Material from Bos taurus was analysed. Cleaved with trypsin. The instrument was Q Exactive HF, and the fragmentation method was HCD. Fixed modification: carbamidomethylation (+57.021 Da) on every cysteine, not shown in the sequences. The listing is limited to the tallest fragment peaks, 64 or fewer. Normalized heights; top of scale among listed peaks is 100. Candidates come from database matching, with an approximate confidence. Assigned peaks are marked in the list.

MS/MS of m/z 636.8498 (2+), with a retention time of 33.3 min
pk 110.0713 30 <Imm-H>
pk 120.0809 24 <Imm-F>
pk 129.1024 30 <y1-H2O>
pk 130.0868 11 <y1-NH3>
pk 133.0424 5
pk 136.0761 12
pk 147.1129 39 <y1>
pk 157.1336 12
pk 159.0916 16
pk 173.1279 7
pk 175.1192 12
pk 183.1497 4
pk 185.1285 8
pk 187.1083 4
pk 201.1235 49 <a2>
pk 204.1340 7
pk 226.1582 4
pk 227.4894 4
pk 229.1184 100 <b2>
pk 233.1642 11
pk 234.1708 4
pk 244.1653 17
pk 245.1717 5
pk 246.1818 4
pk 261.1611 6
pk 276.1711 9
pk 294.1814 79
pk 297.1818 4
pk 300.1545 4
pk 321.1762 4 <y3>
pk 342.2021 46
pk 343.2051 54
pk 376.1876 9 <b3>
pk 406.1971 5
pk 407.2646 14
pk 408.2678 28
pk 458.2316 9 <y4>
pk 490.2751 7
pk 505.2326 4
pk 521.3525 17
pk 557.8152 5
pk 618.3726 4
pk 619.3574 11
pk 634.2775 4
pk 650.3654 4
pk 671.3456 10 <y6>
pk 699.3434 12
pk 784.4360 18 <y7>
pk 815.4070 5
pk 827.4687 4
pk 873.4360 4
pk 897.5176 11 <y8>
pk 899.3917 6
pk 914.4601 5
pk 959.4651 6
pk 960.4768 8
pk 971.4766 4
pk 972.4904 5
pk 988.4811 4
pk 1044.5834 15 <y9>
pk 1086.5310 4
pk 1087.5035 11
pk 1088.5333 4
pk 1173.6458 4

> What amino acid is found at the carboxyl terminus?
Lysine, written K.

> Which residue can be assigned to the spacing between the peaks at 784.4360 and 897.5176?
The residue mass of leucine or isoleucine (L/I) is 113.0841, which matches the gap of 113.0816.

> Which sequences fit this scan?
* VEFLLNVHSSK, probability 0.99

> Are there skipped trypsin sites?
Count: 0.

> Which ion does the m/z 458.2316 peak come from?
The ion at m/z 458.2316 is y4, corresponding to the last 4 residues (HSSK), charge 1+.

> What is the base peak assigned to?
m/z: 229.1184 | Ion: b2 | Description: the first 2 residues (VE), charge 1+

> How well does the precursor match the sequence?
-1.8 ppm, based on a calculated m/z of 636.8510.